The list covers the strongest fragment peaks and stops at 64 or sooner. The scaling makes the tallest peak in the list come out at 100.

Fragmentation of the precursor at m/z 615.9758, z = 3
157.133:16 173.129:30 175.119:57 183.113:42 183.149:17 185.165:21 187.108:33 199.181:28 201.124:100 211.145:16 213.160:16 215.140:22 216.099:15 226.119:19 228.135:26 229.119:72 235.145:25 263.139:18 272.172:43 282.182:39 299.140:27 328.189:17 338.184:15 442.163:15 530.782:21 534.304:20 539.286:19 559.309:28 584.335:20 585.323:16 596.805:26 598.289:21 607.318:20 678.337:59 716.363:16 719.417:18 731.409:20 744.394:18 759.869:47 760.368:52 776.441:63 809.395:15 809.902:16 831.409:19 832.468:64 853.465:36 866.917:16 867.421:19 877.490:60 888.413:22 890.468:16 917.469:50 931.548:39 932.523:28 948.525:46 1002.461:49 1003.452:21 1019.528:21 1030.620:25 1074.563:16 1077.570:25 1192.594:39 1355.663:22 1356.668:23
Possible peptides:
* IN[Deamidated]VYYN[Deamidated]EATGGKYVPR - confident
Modifications: deamidation on N2 and deamidation on N6
Molecular formula: C84H124N20O27
Calculated mass: 1844.8945 Da
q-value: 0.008
Precursor neutral mass: 1844.906 Da
Order not fixed by the main ion series: G11-K12, Y13-V14
Assignments: 175.119 (y1), 201.124 (a2), 216.099 (internal TGG), 229.119 (b2), 235.145 (internal VY-CO), 263.139 (internal VY), 272.172 (y2), 328.189 (b3), 442.163 (internal YYN[Deamidated]), 530.782 (y10-NH3 2+), 534.304 (y4), 539.286 (y10 2+), 596.805 (y11 2+), 678.337 (y12 2+), 719.417 (y6), 759.869 (y13 2+), 760.368 (y13 2+ iso1), 776.441 (y7), 809.395 (y14 2+), 809.902 (y14 2+ iso1), 866.917 (y15 2+), 867.421 (y15 2+ iso1), 877.490 (y8), 948.525 (y9), 1077.570 (y10), 1192.594 (y11), 1355.663 (y12), 1356.668 (y12 iso1)

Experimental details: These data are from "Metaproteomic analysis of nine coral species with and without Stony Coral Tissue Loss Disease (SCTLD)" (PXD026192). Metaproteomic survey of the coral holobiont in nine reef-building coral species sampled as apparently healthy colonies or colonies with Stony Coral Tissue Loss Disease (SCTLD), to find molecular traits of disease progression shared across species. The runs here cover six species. Sample conditions: organism: Pseudodiploria clivosa; material: coral nubbin (tissue with skeleton). enzyme=trypsin. Mass spectrometer: Orbitrap Fusion Lumos.